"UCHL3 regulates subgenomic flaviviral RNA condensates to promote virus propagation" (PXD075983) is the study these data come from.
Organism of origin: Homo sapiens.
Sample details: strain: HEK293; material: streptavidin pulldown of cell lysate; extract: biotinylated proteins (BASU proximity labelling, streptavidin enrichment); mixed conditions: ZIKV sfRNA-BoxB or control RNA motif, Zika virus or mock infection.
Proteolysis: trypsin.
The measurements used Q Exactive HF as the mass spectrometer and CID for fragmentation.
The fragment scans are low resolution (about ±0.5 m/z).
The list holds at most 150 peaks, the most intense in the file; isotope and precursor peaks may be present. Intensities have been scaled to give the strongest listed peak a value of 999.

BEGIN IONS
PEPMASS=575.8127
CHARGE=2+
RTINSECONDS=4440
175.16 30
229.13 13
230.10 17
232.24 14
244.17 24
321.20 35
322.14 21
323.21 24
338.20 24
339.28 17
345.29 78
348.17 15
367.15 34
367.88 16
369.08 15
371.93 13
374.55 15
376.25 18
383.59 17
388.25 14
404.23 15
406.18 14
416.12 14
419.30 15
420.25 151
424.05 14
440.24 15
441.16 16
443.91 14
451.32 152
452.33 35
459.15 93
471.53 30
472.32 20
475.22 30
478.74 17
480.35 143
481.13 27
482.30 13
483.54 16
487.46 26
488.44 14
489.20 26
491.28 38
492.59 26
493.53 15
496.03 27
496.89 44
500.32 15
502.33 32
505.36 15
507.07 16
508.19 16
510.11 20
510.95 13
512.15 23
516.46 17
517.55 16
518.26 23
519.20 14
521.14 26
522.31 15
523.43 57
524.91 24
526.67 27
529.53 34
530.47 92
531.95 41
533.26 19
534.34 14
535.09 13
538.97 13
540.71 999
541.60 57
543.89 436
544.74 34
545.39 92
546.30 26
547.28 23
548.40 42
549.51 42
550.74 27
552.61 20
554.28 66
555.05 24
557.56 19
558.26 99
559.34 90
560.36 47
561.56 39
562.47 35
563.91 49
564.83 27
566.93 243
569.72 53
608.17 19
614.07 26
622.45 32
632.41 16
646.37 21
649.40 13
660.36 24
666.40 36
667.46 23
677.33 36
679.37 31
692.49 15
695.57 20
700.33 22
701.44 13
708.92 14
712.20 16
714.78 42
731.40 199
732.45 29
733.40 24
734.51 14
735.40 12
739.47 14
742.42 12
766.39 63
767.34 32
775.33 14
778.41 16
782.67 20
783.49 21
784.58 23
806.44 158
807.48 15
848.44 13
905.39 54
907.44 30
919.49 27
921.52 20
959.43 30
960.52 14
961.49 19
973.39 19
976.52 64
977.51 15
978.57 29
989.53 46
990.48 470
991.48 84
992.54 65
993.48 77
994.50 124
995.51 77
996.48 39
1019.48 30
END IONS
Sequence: [TMTpro]-DAWEVAR (90%)
Mods: a TMTpro tag on the N-terminus
Chemical formula: C45[13C]7H80N12[15N]2O15
Measured neutral mass: 1149.611 Da
Fragment assignments:
- 175.16: y1
- 345.29: y3
- 420.25: b1
- 491.28: b2
- 566.93: prec-H2O 2+
- 677.33: b3
- 731.40: y6
- 732.45: y6 isotope
- 806.44: b4
- 807.48: b4 isotope
- 905.39: b5
- 976.52: b6
- 977.51: b6 isotope